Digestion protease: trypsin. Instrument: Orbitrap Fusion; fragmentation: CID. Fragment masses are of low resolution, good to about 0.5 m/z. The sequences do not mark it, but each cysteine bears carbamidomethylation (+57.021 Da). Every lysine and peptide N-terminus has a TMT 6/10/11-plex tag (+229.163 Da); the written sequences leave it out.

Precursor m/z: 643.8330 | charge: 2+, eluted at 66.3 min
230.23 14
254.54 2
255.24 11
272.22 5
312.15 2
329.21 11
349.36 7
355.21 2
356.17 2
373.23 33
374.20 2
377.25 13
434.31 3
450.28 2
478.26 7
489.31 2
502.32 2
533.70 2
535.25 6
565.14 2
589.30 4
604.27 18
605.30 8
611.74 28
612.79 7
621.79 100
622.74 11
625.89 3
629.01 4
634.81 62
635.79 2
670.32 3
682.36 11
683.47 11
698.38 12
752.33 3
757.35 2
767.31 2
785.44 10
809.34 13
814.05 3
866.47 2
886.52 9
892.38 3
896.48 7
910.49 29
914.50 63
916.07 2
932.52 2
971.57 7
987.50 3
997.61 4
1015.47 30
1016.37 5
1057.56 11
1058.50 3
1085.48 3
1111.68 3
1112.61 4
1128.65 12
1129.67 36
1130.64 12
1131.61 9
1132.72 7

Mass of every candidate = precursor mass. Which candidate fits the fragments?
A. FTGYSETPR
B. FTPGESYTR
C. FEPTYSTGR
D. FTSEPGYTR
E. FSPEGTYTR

Choose A, FTGYSETPR.

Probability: 99%
Fragment ions:
mz,ion
255.24,y2-NH3
272.22,y2
349.36,a1
355.21,y3-H2O
356.17,y3-NH3
373.23,y3
374.20,y3 iso1
377.25,b1
450.28,a2
478.26,b2
535.25,b3
589.30,y5
634.81,p-H2O++
698.38,b4
752.33,y6
767.31,b5-H2O
785.44,b5
809.34,y7
892.38,y8-H2O
896.48,b6-H2O
910.49,y8
914.50,b6
987.50,a7
997.61,b7-H2O
1015.47,b7
1016.37,b7 iso1
1112.61,b8